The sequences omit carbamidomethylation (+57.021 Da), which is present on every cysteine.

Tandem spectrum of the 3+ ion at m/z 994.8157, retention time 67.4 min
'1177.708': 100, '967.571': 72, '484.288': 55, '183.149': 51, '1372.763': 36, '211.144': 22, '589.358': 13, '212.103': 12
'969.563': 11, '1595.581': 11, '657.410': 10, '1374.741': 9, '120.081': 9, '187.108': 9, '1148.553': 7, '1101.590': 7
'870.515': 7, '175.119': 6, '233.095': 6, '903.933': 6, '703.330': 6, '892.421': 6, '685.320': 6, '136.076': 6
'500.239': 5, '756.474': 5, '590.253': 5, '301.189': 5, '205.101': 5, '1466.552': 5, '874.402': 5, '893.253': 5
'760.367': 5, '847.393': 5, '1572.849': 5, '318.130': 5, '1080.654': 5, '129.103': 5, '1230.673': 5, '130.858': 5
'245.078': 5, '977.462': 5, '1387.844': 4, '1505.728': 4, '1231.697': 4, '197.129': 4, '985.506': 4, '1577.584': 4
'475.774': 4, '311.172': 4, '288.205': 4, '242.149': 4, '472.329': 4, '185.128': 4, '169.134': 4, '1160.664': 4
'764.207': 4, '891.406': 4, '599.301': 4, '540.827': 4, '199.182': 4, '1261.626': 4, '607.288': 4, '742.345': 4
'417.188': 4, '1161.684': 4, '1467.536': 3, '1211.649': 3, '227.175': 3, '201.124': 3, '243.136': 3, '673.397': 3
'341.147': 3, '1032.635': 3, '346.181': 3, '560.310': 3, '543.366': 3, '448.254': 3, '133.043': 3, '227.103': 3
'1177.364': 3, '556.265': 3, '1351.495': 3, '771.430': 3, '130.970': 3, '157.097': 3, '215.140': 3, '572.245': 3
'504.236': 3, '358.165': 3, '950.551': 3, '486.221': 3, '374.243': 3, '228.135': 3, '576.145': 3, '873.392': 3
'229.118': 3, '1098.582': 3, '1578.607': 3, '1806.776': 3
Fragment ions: y1 = 175.12, int PI-CO = 183.15, int AI = 185.13, int IL-CO = 199.18, int DL-CO = 201.12, a2 = 205.10, int PI = 211.14, int PN = 212.10, int LE-CO = 215.14, int EP = 227.10, int IL = 227.18, int DL = 229.12, b2 = 233.10, int LE = 243.14, int ED = 245.08, y2 = 288.21, int PNV = 311.17, b3 = 346.18, y4 = 472.33, y9-NH3++ = 475.77, y9++ = 484.29, y10++ = 540.83, y5 = 543.37, b5-H2O = 572.25, y11++ = 589.36, b5 = 590.25, y6 = 657.41, b6-H2O = 685.32, b6 = 703.33, b7-H2O = 742.35, y7 = 756.47, b7 = 760.37, y8 = 870.52, b8-H2O = 873.39, b8 = 891.41, y9-NH3 = 950.55, y9 = 967.57, y10 = 1080.65, y11-NH3 = 1160.66, y11 = 1177.71, b12 = 1351.50, y13 = 1387.84, b13 = 1466.55, b14-H2O = 1577.58, b14 = 1595.58
Sequence: TMLEDLGMDDDDDEPIPLPNVNAAILR
Estimated probability: 99%
Molecular formula: C126H204N32O47S2
Calculated mass: 2981.3998 Da
Precursor error: +8.5 ppm
Bonds covered: 19 of 26
Order not shown by the fragments: T1-M2, E4-D5, P15-I16, A24-I25

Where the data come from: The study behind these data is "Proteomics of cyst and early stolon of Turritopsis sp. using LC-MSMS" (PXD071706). Sample conditions: organism: Turritopsis sp; material: early stolon; treatment: mechanical injury. The proteins had been digested by trypsin. The instrument was LTQ Orbitrap, and the fragmentation method was HCD.